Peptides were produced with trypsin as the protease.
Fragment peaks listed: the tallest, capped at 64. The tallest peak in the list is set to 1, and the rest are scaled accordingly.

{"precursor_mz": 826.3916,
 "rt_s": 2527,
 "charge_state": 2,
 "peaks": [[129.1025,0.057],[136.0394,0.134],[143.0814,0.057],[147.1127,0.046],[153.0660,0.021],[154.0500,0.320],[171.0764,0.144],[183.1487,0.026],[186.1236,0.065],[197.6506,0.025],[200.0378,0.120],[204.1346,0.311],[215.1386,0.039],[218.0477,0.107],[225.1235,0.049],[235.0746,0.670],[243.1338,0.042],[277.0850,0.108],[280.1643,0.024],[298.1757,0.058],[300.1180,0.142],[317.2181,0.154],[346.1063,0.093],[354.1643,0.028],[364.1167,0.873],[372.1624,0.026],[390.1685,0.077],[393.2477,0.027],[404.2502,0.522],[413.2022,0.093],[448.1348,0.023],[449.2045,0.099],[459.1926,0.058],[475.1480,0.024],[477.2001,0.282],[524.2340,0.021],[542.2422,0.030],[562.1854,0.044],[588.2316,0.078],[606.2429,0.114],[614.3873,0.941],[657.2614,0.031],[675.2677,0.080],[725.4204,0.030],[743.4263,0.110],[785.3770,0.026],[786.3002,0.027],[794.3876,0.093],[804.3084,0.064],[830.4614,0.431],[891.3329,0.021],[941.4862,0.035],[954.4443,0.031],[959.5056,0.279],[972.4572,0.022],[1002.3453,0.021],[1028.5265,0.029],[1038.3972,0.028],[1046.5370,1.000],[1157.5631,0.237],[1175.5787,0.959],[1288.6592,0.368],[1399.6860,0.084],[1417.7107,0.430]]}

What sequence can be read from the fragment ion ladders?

Given a precursor m/z of 826.3916 and a charge of 2+, the neutral mass equals 1650.769 Da.

y series, C-terminal residue first, counted from water plus a proton (19.018):
y1 147.1127: +128.0949 = K
y2 204.1346: +57.0219 = G
y3 317.2181: +113.0835 = L/I
y4 404.2502: +87.0321 = S
y6 614.3873: +210.1371 = a gap that may be L/I + P (this step gives no order)
y7 743.4263: +129.0390 = E
y8 830.4614: +87.0351 = S
y9 959.5056: +129.0442 = E
y10 1046.5370: +87.0314 = S
y11 1175.5787: +129.0417 = E
y12 1288.6592: +113.0805 = L/I
y13 1417.7107: +129.0515 = E
Gap between the last y ion and the whole peptide (MH+): 234.07 = a gap that may be M(+15.99) + S (this step gives no order)

b ions read from the N-terminal end; the starting point is a proton (1.007):
b2 235.0746: +234.0673 = a gap that may be M(+15.99) + S (this step gives no order)
b3 364.1167: +129.0421 = E
b4 477.2001: +113.0834 = L/I
b5 606.2429: +129.0428 = E
b ion 1038.3972: +432.1543 = residues left unassigned

Putting the steps together: [234.0673]ELESESE[210.1371]SLGK. This is not a full sequence. Read L as L or I.

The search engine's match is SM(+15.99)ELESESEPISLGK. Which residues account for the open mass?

The gap of 234.0673 is SM(+15.99), calculated 234.067.
The gap of 210.1371 is PI, calculated 210.137.
Total: 1650.766 Da calculated, 1650.769 Da from the precursor.

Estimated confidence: 99%
Peak labels: 147.1127 (y1 +K) | 204.1346 (y2 +G) | 317.2181 (y3 +L) | 404.2502 (y4 +S) | 614.3873 (y6 +PI) | 743.4263 (y7 +E) | 830.4614 (y8 +S) | 959.5056 (y9 +E) | 1046.5370 (y10 +S) | 1175.5787 (y11 +E) | 1288.6592 (y12 +L) | 1417.7107 (y13 +E) | 235.0746 (b2 +SM(+15.99)) | 364.1167 (b3 +E) | 477.2001 (b4 +L) | 606.2429 (b5 +E) | 1038.3972 (b9) | 129.1025 (y1-H2O) | 186.1236 (y2-H2O) | 725.4204 (y7-H2O) | 941.4862 (y9-H2O) | 1028.5265 (y10-H2O) | 1157.5631 (y11-H2O) | 1399.6860 (y13-H2O) | 171.0764 (b2-CH4SO) | 300.1180 (b3-CH4SO) | 346.1063 (b3-H2O) | 413.2022 (b4-CH4SO) | 459.1926 (b4-H2O) | 542.2422 (b5-CH4SO) | 588.2316 (b5-H2O) | 675.2677 (b6-H2O) | 804.3084 (b7-H2O) | 891.3329 (b8-H2O) | 449.2045 (a4) | 794.3876 (parent-CH4SO^2) | 215.1386 (int EL-CO) | 225.1235 (int EL-H2O) | 243.1338 (int EL) | 277.0850 (int M(+15.99)E) | 280.1643 (int PIS-H2O) | 298.1757 (int PIS) | 390.1685 (int M(+15.99)EL)